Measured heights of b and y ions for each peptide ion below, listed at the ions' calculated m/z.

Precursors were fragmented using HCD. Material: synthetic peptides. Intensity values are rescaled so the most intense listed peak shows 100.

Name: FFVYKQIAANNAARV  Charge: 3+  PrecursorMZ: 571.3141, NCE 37
  1318.72(2) = y12
  1155.66(9) = y11
  1068.59(1) = b9
  1027.56(48) = y10
  997.55(3) = b8
  926.51(5) = b7
  899.51(47) = y9
  813.43(24) = b6
  786.42(82) = y8
  782.93(1) = y14++
  715.38(81) = y7
  709.40(2) = y13++
  685.37(4) = b5
  659.86(5) = y12++
  644.35(66) = y6
  578.33(19) = y11++
  557.28(5) = b4
  530.30(50) = y5
  514.29(3) = y10++
  499.28(1) = b8++
  463.76(1) = b7++
  450.26(3) = y9++
  416.26(44) = y4
  407.22(1) = b6++
  394.21(25) = b3
  393.71(1) = y8++
  345.22(35) = y3
  322.68(1) = y6++
  295.14(100) = b2
  274.19(12) = y2
  118.09(2) = y1

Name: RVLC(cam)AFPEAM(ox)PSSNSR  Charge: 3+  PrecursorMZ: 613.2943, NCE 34
  1191.56(2) = b10
  1091.48(6) = y10
  1044.53(11) = b9
  994.43(2) = y9
  973.49(18) = b8
  865.38(7) = y8
  794.35(7) = y7
  747.40(61) = b6
  647.31(100) = y6
  619.78(1) = y11++
  600.33(36) = b5
  550.26(12) = y5
  546.24(7) = y10++
  529.29(8) = b4
  522.77(1) = b9++
  487.25(2) = b8++
  463.23(7) = y4
  433.20(1) = y8++
  422.73(2) = b7++
  397.68(2) = y7++
  376.19(1) = y3
  374.20(3) = b6++
  369.26(4) = b3
  324.16(11) = y6++
  300.67(3) = b5++
  265.15(3) = b4++
  262.15(1) = y2
  256.18(1) = b2
  175.12(4) = y1

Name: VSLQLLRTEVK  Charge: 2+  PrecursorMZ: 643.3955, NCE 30
  1186.72(10) = y10
  1139.68(46) = b10
  1099.68(17) = y9
  1040.61(100) = b9
  986.60(45) = y8
  858.54(51) = y7
  810.52(10) = b7
  745.46(38) = y6
  654.42(3) = b6
  632.37(23) = y5
  593.86(69) = y10++
  570.34(3) = b10++
  550.35(64) = y9++
  541.33(8) = b5
  520.81(11) = b9++
  493.80(17) = y8++
  476.27(11) = y4
  456.29(1) = b8++
  429.77(1) = y7++
  428.25(14) = b4
  405.76(1) = b7++
  375.22(2) = y3
  246.18(72) = y2
  187.11(15) = b2
  147.11(52) = y1

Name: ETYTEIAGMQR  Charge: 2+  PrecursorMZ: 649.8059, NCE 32
  1068.51(25) = y9
  905.45(50) = y8
  804.40(52) = y7
  675.36(74) = y6
  562.28(100) = y5
  491.24(49) = y4
  434.22(9) = y3
  394.16(8) = b3
  338.18(6) = y6++
  303.18(8) = y2
  231.10(20) = b2
  175.12(69) = y1

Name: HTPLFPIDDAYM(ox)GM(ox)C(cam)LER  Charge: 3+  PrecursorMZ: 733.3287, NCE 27
  1474.67(2) = b13
  1417.65(2) = b12
  1392.52(11) = y11
  1277.50(7) = y10
  1270.61(11) = b11
  1162.47(7) = y9
  1107.55(48) = b10
  1091.43(31) = y8
  1036.51(26) = b9
  980.44(3) = y16++
  928.37(54) = y7
  921.48(7) = b8
  875.37(5) = y14++
  806.46(11) = b7
  801.83(19) = y13++
  781.33(92) = y6
  737.84(3) = b13++
  724.31(54) = y5
  709.33(3) = b12++
  693.37(2) = b6
  639.25(4) = y10++
  635.81(5) = b11++
  596.32(100) = b5
  581.74(4) = y9++
  577.28(21) = y4
  554.28(10) = b10++
  546.22(37) = y8++
  518.76(10) = b9++
  464.69(18) = y7++
  461.25(3) = b8++
  449.25(21) = b4
  417.25(6) = y3
  403.73(6) = b7++
  391.17(4) = y6++
  362.66(2) = y5++
  347.19(19) = b6++
  304.16(19) = y2
  239.11(61) = b2
  175.12(34) = y1

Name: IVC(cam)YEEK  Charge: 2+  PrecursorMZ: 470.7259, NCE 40
  827.36(33) = y6
  728.29(88) = y5
  568.26(78) = y4
  405.20(75) = y3
  373.19(9) = b3
  276.16(96) = y2
  213.16(40) = b2
  147.11(100) = y1

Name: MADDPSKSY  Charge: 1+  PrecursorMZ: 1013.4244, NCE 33
  832.35(26) = b8
  745.32(16) = b7
  696.32(11) = y6
  617.22(11) = b6
  581.29(100) = y5
  530.19(6) = b5
  484.24(14) = y4
  433.14(27) = b4
  397.21(32) = y3
  203.08(10) = b2

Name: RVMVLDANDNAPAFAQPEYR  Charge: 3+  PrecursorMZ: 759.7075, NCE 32
  1199.58(38) = b11
  1149.57(5) = y10
  1128.55(14) = b10
  1078.53(100) = y9
  1014.50(24) = b9
  981.48(25) = y8
  970.47(6) = b18++
  910.44(44) = y7
  899.48(12) = b8
  785.43(18) = b7
  763.37(43) = y6
  714.40(48) = b6
  692.34(24) = y5
  600.30(45) = b11++
  599.37(31) = b5
  575.29(4) = y10++
  564.78(6) = b10++
  564.28(79) = y4
  539.77(41) = y9++
  507.76(9) = b9++
  486.29(26) = b4
  450.24(2) = b8++
  393.22(3) = b7++
  387.22(14) = b3
  338.18(23) = y2
  282.64(3) = y4++
  256.18(3) = b2
  175.12(16) = y1

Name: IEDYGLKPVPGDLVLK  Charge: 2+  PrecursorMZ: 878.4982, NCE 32
  1609.88(6) = b15
  1513.86(3) = y14
  1496.80(17) = b14
  1397.73(19) = b13
  1284.65(33) = b12
  1235.77(12) = y12
  1178.75(6) = y11
  1065.67(30) = y10
  1015.55(31) = b9
  937.57(100) = y9
  916.48(6) = b8
  840.52(4) = y8
  821.96(7) = y15++
  819.42(8) = b7
  757.43(11) = y14++
  748.90(4) = b14++
  741.45(80) = y7
  699.92(18) = y13++
  699.37(8) = b13++
  691.33(20) = b6
  642.83(16) = b12++
  618.39(3) = y12++
  587.38(2) = y5
  578.25(32) = b5
  533.34(9) = y10++
  521.22(3) = b4
  472.35(17) = y4
  359.27(10) = y3
  358.16(28) = b3
  260.20(45) = y2
  243.13(17) = b2
  147.11(30) = y1

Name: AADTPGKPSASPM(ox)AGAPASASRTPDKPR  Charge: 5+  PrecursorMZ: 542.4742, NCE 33
  1034.52(3) = y21++
  983.48(4) = b11
  863.44(2) = y17++
  814.91(4) = y16++
  784.07(4) = y24+++
  741.39(23) = y15++
  705.88(24) = y14++
  690.01(2) = y21+++
  677.37(9) = y13++
  641.85(100) = y12++
  641.33(3) = b7
  614.29(3) = b13++
  612.35(1) = y5
  604.97(2) = y18+++
  593.32(25) = y11++
  575.96(30) = y17+++
  557.80(30) = y10++
  543.61(1) = y16+++
  540.77(2) = b12++
  514.29(7) = y9++
  492.24(3) = b11++
  478.77(3) = y8++
  451.91(2) = y13+++
  428.23(48) = y12+++
  400.27(21) = y3
  372.20(3) = y10+++
  359.16(14) = b4
  272.17(4) = y2
  258.11(10) = b3
  175.12(4) = y1
  143.08(16) = b2

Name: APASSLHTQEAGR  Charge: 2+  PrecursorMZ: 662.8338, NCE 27
  1156.57(26) = y11
  1150.55(2) = b12
  1093.53(5) = b11
  1085.53(24) = y10
  1022.49(10) = b10
  998.50(21) = y9
  911.47(21) = y8
  893.45(4) = b9
  798.39(73) = y7
  765.39(6) = b8
  664.34(20) = b7
  661.33(47) = y6
  627.32(100) = y12++
  578.79(33) = y11++
  560.28(13) = y5
  543.27(40) = y10++
  527.28(13) = b6
  499.75(10) = y9++
  456.24(6) = y8++
  432.22(11) = y4
  414.20(7) = b5
  399.70(6) = y7++
  327.17(10) = b4
  303.18(18) = y3
  240.13(12) = b3
  232.14(5) = y2
  175.12(4) = y1
  169.10(21) = b2

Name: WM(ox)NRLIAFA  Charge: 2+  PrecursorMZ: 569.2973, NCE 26
  1048.54(7) = b8
  951.51(10) = y8
  901.47(100) = b7
  830.43(37) = b6
  804.47(16) = y7
  717.35(12) = b5
  690.43(2) = y6
  604.27(5) = b4
  524.77(12) = b8++
  451.24(37) = b7++
  415.72(16) = b6++
  359.18(7) = b5++
  334.12(4) = b2
  308.16(11) = y3
  302.64(2) = b4++
  237.12(56) = y2

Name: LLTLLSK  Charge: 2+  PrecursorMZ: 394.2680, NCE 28
  674.44(32) = y6
  561.36(100) = y5
  460.31(7) = y4
  347.23(16) = y3
  328.22(8) = b3
  234.14(19) = y2
  227.18(18) = b2
  147.11(10) = y1